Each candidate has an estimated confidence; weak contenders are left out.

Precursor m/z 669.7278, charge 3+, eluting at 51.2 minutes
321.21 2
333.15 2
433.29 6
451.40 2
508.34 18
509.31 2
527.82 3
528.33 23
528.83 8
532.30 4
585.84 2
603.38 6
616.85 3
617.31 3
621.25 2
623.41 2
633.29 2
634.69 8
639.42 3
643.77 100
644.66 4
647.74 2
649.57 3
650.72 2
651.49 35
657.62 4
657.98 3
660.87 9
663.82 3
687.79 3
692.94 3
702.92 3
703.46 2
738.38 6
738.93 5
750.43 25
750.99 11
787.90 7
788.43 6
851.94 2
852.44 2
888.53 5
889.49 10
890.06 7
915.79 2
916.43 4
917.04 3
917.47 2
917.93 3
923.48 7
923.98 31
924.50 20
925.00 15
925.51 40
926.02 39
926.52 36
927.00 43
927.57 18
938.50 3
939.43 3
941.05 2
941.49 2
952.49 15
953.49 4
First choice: (tmtpro)-QVAAYDK(tmtpro)DGK(tmtpro), 99%
Modifications: a TMTpro tag on the N-terminus, a TMTpro tag on K7 and a TMTpro tag on K10; Formula: C71[13C]21H150N16[15N]6O26; Calculated monoisotopic mass: 2006.1618 Da; Error: -0.1 ppm; Explained intensity: 18%; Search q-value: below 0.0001; Protein's organism: Streptomyces formicae; Order not fixed by the main ion series: Q1-V2, A4-Y5
Fragment annotation: 750.43 b8²⁺; 528.33 y4²⁺; 508.34 y2; 952.49 b6; 603.38 b3; 738.38 y8²⁺; 953.49 b6 M+1; 532.30 b2; 702.92 y7²⁺; 692.94 b7²⁺; 451.40 y1; 623.41 y3; 585.84 y5²⁺; 509.31 y2 M+1

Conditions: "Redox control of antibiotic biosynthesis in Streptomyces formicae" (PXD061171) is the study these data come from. Origin (species): Streptomyces formicae. Recorded for this sample: material: whole-cell biomass; medium: SFM agar; time: 5 days growth. Proteins were digested with trypsin. MS instrument: Orbitrap Eclipse | fragmentation: CID. The fragment scans are low resolution (about ±0.5 m/z).